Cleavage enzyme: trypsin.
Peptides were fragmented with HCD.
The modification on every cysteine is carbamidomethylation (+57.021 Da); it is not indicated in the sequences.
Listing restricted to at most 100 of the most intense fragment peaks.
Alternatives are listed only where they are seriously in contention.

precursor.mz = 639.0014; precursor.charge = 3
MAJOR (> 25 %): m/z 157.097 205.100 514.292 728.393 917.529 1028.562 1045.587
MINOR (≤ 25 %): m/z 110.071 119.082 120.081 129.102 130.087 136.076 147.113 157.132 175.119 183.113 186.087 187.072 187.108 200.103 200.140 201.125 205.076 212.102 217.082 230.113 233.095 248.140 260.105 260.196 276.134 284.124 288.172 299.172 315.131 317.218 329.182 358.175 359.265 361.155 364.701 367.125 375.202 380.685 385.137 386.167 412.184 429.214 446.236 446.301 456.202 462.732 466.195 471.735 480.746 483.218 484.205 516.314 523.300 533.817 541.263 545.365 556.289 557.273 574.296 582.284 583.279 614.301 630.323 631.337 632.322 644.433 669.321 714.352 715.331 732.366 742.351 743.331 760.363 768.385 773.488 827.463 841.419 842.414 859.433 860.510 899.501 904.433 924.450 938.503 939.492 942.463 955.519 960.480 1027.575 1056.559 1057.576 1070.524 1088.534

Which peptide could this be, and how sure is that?
QFVAQGEVTQVPDAQAVK
Certainty: 99%

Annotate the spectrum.
147.113 = y1; 317.218 = y3; 516.314 = y5; 631.337 = y6; 728.393 = y7; 364.701 = y7++; 827.463 = y8; 955.519 = y9; 1056.559 = y10; 276.134 = b2; 375.202 = b3; 446.236 = b4; 574.296 = b5; 760.363 = b7; 859.433 = b8; 960.480 = b9; 1088.534 = b10; 129.102 = y1-H2O; 130.087 = y1-NH3; 358.175 = b3-NH3; 429.214 = b4-NH3; 556.289 = b5-H2O; 557.273 = b5-NH3; 742.351 = b7-H2O; 743.331 = b7-NH3; 841.419 = b8-H2O; 942.463 = b9-H2O; 1070.524 = b10-H2O; 248.140 = a2; 732.366 = a7; 284.124 = PDA internal; 299.172 = VAQ internal; 315.131 = QGE internal; 329.182 = VTQ internal; 386.167 = AQGE internal; 412.184 = PDAQ internal; 483.218 = PDAQA internal; 582.284 = PDAQAV internal; 120.081 = F immonium
Apparently also in the isolation window: TMQGSEVVSVLK (2+, m/z 639.34): 233.095 = b2; 260.196 = y2; 359.265 = y3; 361.155 = b3; 545.365 = y5; 644.433 = y6; 860.510 = y8; 917.529 = y9; 1045.587 = y10